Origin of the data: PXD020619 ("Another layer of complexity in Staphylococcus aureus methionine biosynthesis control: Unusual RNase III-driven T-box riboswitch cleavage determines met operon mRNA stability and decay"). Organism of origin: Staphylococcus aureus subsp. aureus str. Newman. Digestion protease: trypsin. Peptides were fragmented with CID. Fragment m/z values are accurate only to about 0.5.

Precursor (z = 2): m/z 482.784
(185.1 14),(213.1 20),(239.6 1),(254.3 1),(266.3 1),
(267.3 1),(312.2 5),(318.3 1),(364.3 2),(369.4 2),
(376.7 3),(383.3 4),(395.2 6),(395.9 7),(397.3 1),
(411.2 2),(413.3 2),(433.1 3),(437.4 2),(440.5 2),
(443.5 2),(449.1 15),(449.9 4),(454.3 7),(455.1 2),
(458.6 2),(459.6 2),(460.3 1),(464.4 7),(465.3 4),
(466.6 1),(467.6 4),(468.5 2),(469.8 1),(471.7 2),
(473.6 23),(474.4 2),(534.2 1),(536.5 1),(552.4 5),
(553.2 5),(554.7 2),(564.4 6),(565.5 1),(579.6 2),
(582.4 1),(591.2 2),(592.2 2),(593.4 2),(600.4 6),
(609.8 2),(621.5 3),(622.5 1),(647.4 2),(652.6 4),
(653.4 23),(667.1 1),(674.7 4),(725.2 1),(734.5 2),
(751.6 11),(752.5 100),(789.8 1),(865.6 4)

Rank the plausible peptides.
VLVTSFYK[Label:13C(6)15N(2)]
Assignment confidence: 0.99
Lower-ranked matches: nothing close

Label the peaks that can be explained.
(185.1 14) a2+,(213.1 20) b2+,(239.6 1) none,(254.3 1) none,(266.3 1) none,
(267.3 1) none,(312.2 5) b3+,(318.3 1) none,(364.3 2) none,(369.4 2) none,
(376.7 3) none,(383.3 4) none,(395.2 6) none,(395.9 7) none,(397.3 1) none,
(411.2 2) none,(413.3 2) b4+,(433.1 3) none,(437.4 2) none,(440.5 2) none,
(443.5 2) none,(449.1 15) none,(449.9 4) none,(454.3 7) none,(455.1 2) none,
(458.6 2) none,(459.6 2) none,(460.3 1) none,(464.4 7) none,(465.3 4) none,
(466.6 1) none,(467.6 4) none,(468.5 2) none,(469.8 1) none,(471.7 2) none,
(473.6 23) precursor-H2O++,(474.4 2) none,(534.2 1) none,(536.5 1) none,(552.4 5) y4+,
(553.2 5) none,(554.7 2) none,(564.4 6) none,(565.5 1) none,(579.6 2) none,
(582.4 1) none,(591.2 2) none,(592.2 2) none,(593.4 2) none,(600.4 6) none,
(609.8 2) none,(621.5 3) none,(622.5 1) none,(647.4 2) none,(652.6 4) none,
(653.4 23) y5+,(667.1 1) none,(674.7 4) none,(725.2 1) none,(734.5 2) none,
(751.6 11) none,(752.5 100) y6+,(789.8 1) none,(865.6 4) y7+

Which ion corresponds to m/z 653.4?
m/z 653.4 is identified as y5+, representing the last 5 residues (TSFYK), charge 1+.

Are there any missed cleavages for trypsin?
None.

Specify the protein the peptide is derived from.
Uncharacterized protein (NWMN_0984, A0A0H3KFR4), residues 189 to 196.

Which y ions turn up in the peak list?
y4, y5, y6 and y7.